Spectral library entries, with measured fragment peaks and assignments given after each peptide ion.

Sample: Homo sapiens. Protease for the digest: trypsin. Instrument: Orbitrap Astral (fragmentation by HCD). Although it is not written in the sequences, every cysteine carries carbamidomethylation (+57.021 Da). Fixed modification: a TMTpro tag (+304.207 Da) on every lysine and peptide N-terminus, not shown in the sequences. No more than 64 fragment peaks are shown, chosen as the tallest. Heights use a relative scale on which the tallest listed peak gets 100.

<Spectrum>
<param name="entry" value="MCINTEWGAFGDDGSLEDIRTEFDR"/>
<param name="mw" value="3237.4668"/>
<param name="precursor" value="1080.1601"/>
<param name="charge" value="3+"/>
<mz_array>120.080 136.075 159.091 175.119 235.107 305.213 436.253 437.217 451.316 453.725 468.745 471.203 493.284 527.260 568.288 595.775 596.285 648.803 667.306 696.355 709.364 710.346 719.347 738.826 744.787 762.381 767.400 776.860 790.917 806.377 824.409 872.462 878.454 924.463 933.362 933.909 937.498 945.027 982.299 1046.644 1050.537 1051.515 1053.494 1078.368 1093.485 1094.001 1128.203 1203.614 1208.535 1210.634 1239.581 1263.584 1284.805 1371.628 1420.669 1437.687 1438.691 1461.633 1505.652 1511.654 1518.666 1533.189 1539.166 1542.684</mz_array>
<intensity_array>17 10 12 84 10 14 15 20 9 15 89 9 9 9 10 11 13 9 20 8 13 12 100 11 11 24 8 40 9 11 13 12 10 21 23 9 9 9 11 10 10 13 34 10 19 15 14 11 10 9 15 9 16 9 18 10 10 12 17 20 10 12 23 25</intensity_array>
<assignment>"imm F" "" "imm W" "y_1" "" "tag ion" "b_1" "y_3" "" "" "y_7^2+" "" "" "" "a_2" "" "b_2" "" "y_5" "" "b_3" "y_12-H2O^2+" "y_12^2+" "" "" "" "" "y_13^2+" "" "b_4-NH3" "" "" "" "b_5" "" "" "" "" "" "" "" "y_8" "b_6" "" "y_19^2+" "" "" "" "y_21^2+" "" "b_7" "" "" "" "y_12-NH3" "y_12" "y_12 iso1" "" "" "" "" "" "" ""</assignment>
</Spectrum>
Confidence in the match: very strong